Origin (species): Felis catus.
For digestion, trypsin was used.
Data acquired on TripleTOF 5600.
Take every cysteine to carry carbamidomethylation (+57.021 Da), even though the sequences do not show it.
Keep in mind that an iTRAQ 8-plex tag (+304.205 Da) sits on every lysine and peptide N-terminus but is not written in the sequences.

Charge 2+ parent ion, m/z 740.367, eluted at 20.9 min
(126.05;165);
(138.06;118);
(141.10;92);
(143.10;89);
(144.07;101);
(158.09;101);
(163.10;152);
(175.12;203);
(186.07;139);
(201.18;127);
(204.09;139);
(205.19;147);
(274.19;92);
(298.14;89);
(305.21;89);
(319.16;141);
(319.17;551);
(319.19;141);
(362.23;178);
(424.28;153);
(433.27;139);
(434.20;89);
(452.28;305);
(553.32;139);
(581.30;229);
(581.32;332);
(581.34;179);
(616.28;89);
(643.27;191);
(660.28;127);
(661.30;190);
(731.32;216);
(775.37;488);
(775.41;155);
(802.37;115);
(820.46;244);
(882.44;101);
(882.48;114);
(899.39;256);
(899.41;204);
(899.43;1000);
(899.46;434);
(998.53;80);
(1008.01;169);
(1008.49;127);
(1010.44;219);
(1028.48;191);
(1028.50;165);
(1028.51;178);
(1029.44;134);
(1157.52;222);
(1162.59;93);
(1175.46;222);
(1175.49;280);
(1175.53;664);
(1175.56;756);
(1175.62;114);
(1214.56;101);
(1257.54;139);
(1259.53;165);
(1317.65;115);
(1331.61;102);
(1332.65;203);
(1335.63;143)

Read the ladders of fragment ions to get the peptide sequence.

The neutral mass of the precursor (m/z 740.367, 2+) is 1478.719 Da.

y ladder, starting at 19.018 for water plus a proton, read from the C-terminus:
y1 175.12: +156.10 = R
y3 319.17: +144.05 = a gap that may be G + S (this step gives no order)
y4 434.20: +115.03 = D
y? 731.32: +297.12 = a gap that this step does not resolve
y? 802.37: +71.05 = A
y? 899.43: +97.06 = P
y? 1028.48: +129.05 = E
What remains between the final y ion and the whole peptide (MH+)? 451.25 = F with the terminal +304.21

b series | from N-terminus | start H+ (1.007):
b1 452.28: +451.27 = F with the terminal +304.21
b2 581.32: +129.04 = E
b? 820.46: +239.14 = a gap that this step does not resolve

The complement of y 731.32 lies 71.05 from b 820.46: A
The complement of y 434.20 lies 226.07 from b 820.46: a gap that this step does not resolve

These singly charged ions give only part of the sequence: FEPAA(226.07 Da)D(144.05 Da)R.

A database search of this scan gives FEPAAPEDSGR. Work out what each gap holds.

The gap of 226.07 is PE, calculated 226.095.
The gap of 144.05 is SG, calculated 144.053.
Calculated mass 1478.731 Da; observed 1478.719 Da.

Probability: 0.99
What each peak is: y9 899.43 | y3 319.17 | b2 581.32 | b1 452.28 | b5 820.46 | y10-H2O 1010.44 | y7 731.32 | y1 175.12 | y10 1028.48 | y6-NH3 643.27 | a1 424.28 | a2 553.32 | y8 802.37 | internal EPA 298.14 | y4 434.20